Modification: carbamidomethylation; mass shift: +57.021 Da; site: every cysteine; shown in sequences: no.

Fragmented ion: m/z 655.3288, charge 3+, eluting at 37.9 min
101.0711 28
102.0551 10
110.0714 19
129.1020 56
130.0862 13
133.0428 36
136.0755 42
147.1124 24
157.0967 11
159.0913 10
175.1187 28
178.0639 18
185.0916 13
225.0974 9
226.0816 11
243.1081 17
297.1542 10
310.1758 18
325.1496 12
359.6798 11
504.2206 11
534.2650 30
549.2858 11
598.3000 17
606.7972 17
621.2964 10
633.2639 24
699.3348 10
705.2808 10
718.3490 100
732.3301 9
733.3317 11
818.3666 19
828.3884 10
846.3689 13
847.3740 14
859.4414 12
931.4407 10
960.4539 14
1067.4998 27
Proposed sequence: QNVLGHVQQGGQPSPFDR
How sure: high
Could also be: nothing close
PTMs: none
Formula: C84H130N28O27
Calculated monoisotopic mass: 1962.9660 Da
Precursor mass error: -0.7 ppm
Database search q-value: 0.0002
Protein match: ATP-dependent 6-phosphofructokinase (LOC116304680, A0A6P8ITH9)
Observed mass: 1962.965 Da
Order not shown by the fragments: Q1-N2, V3-Q9, G10-Q12, P15-D17
Fragment matches:
101.0711 28 a1
102.0551 10 unassigned
110.0714 19 immonium H
129.1020 56 unassigned
130.0862 13 unassigned
133.0428 36 unassigned
136.0755 42 unassigned
147.1124 24 unassigned
157.0967 11 int. PS-CO
159.0913 10 unassigned
175.1187 28 y1
178.0639 18 unassigned
185.0916 13 int. PS
225.0974 9 b2-H2O
226.0816 11 b2-NH3
243.1081 17 b2
297.1542 10 unassigned
310.1758 18 unassigned
325.1496 12 b3-NH3
359.6798 11 y6²⁺
504.2206 11 unassigned
534.2650 30 y4
549.2858 11 unassigned
598.3000 17 unassigned
606.7972 17 unassigned
621.2964 10 y5
633.2639 24 unassigned
699.3348 10 unassigned
705.2808 10 unassigned
718.3490 100 y6
732.3301 9 unassigned
733.3317 11 unassigned
818.3666 19 unassigned
828.3884 10 unassigned
846.3689 13 unassigned
847.3740 14 unassigned
859.4414 12 b8-NH3
931.4407 10 unassigned
960.4539 14 y9
1067.4998 27 unassigned
Looks chimeric with: RTMDEVNPSESYIYEK (3+, m/z 654.30): 147.11: y1, 504.22: b4, 633.26: b5, 732.33: b6, 846.37: b7, 931.44: y7

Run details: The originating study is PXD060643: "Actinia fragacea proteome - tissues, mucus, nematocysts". The material is from Actinia fragacea. Sample details: material: nematocysts; extract: SDT buffer protein extract, trypsin digest. The digestion used trypsin. Instrument | Q Exactive HF.